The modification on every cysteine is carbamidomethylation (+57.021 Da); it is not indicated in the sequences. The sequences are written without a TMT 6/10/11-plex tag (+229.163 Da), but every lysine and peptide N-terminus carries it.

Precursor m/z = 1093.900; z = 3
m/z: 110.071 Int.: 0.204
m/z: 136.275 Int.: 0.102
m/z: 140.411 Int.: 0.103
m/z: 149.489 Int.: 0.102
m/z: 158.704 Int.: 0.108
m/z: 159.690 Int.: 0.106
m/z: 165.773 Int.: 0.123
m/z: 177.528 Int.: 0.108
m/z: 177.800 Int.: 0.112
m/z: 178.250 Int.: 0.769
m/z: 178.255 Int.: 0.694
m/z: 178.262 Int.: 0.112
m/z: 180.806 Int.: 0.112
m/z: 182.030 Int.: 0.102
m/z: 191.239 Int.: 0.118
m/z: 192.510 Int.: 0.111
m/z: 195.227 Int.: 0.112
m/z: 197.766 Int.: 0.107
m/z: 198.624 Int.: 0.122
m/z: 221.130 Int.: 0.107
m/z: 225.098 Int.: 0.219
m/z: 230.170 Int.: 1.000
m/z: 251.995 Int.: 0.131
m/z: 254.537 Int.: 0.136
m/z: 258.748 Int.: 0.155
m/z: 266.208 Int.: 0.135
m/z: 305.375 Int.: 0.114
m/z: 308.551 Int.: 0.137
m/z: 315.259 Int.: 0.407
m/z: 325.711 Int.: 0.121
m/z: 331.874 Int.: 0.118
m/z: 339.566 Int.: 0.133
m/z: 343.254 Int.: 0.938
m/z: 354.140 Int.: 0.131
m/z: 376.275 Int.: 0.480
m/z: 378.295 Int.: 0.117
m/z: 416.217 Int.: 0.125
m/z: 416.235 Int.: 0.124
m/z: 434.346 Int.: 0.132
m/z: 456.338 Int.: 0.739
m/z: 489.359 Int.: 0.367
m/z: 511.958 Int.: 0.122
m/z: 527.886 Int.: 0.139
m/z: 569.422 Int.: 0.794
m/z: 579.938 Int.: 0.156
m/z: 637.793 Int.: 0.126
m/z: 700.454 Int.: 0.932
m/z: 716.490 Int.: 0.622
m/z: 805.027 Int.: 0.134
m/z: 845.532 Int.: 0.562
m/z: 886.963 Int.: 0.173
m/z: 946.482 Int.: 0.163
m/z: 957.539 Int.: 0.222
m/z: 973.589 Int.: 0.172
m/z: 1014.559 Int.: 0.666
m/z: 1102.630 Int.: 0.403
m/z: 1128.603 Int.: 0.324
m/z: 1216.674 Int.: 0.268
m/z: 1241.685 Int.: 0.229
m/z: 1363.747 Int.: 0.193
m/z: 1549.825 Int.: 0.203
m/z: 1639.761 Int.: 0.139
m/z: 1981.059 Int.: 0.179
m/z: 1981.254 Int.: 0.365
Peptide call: IIIFEQENFQGHSHELNGPCPNLK
ID confidence: high, 99%
Not ruled out: -
Formula: C141[13C]8H229N37[15N]2O42S
Share of listed intensity explained: 61%
Bonds covered: 17 of 23
Observed mass: 3278.678 Da
Fragment matches: 230.170 = cleaved tag | 343.254 = b1+ | 700.454 = y4+ | 569.422 = b3+ | 456.338 = b2+ | 1014.559 = y7+ | 716.490 = b4+ | 845.532 = b5+ | 376.275 = y1+ | 315.259 = a1+ | 1102.630 = b7+ | 489.359 = y2+ | 1128.603 = y8+ | 1216.674 = b8+ | 1241.685 = y9+ | 957.539 = y6+ | 225.098 = internal HS | 110.071 = immonium H | 1363.747 = b9+ | 886.963 = b13++ | 973.589 = b6+ | 946.482 = b14-H2O++ | 354.140 = internal SHE

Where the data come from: The study covers Homo sapiens and Bos taurus. The study maps C-terminal cyclic imide post-translational modifications in proteins and tests whether the E3 ligase adaptor cereblon recognises them as degrons. Proteomes of tissues (red blood cells, bovine lens) and human cell lines were profiled by TMT-labelled quantitative proteomics to see how cereblon regulates these modifications globally. Experimental condition: material: eye lens; extract: tryptic peptides, high-pH reversed-phase fraction; fraction: 4. The protease here was trypsin. The measurements used Orbitrap Fusion Lumos as the mass spectrometer and HCD for fragmentation.